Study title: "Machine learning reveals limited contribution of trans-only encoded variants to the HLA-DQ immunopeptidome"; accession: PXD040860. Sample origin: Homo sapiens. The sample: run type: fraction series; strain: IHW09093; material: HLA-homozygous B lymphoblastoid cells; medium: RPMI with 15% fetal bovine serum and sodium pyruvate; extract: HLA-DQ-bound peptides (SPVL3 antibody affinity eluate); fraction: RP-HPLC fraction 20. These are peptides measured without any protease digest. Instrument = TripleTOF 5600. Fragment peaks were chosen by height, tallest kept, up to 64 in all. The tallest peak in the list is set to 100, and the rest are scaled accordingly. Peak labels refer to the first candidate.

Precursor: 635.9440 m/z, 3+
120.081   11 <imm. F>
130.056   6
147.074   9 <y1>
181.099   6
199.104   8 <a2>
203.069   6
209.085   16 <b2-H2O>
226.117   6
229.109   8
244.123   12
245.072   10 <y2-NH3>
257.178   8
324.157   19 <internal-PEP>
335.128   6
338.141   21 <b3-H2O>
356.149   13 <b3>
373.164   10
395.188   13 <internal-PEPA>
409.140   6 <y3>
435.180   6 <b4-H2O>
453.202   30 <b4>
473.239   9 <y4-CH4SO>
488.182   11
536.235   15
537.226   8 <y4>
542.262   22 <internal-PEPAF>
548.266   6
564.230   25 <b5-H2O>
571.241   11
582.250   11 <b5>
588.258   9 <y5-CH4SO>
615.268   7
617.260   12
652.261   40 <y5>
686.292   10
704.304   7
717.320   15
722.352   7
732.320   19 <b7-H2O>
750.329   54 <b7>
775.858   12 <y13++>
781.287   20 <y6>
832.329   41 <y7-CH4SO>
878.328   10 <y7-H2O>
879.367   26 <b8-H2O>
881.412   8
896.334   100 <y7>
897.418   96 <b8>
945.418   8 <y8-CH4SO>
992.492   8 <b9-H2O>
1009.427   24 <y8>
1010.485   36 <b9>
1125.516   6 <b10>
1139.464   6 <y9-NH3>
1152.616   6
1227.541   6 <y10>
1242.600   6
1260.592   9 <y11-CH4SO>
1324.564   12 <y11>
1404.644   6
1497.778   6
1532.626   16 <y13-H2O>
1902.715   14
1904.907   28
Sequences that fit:
1. EPEPEPAFIDEDKM[Oxidation]DQ (0.99)
Molecular formula: C81H120N18O33S | Monoisotopic mass: 1904.7986 Da | Error: +6.1 ppm | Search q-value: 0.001 | Residues whose order the peaks leave open: E1-E3, M14-D15